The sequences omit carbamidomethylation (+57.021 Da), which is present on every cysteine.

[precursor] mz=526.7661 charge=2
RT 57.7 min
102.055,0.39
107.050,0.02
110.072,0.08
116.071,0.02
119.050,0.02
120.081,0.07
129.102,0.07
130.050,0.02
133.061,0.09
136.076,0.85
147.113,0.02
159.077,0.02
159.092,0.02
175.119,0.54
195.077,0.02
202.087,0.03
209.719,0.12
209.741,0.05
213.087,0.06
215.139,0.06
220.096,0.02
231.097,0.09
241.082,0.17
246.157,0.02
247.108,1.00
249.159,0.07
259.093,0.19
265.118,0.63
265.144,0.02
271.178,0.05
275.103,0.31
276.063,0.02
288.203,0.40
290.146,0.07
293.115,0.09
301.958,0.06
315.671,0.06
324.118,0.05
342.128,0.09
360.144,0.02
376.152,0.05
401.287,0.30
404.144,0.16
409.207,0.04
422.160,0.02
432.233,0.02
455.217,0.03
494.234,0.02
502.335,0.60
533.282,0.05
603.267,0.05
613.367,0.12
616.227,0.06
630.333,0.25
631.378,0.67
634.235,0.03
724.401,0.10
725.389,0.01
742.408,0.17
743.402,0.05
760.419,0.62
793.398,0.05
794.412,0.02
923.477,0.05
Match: EYEETLIR
Confidence: confident, 99%
Modified residues: none
Error: -0.9 ppm
Explained intensity: 65%
Bonds covered: 7 of 7
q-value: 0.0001
Peak labels:
a1 102.06
immonium Y 136.08
y1 175.12
internal ET-H2O 213.09
internal TL 215.14
internal ET 231.10
a2 265.12
y2-NH3 271.18
b2-H2O 275.10
y2 288.20
b2 293.12
y3 401.29
b3-H2O 404.14
b3 422.16
y4 502.34
y5-H2O 613.37
y5 631.38
b5-H2O 634.24
y6-H2O 742.41
y6 760.42
y7 923.48
Probably mixed in: EEYPTWAR, charge 2, m/z 526.25; its peaks: y2 246.16, b2 259.09, y3 432.23, y4 533.28, y5 630.33, y6 793.40

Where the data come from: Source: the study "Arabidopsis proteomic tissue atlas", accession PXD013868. The sample is from Arabidopsis thaliana. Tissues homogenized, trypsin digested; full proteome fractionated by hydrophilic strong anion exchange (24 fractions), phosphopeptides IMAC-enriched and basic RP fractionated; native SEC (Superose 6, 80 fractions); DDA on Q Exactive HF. Experimental condition: strain: Columbia-0; genotype: wild type. Protein cleavage by trypsin. Note that the data were acquired on Q Exactive HF with HCD fragmentation.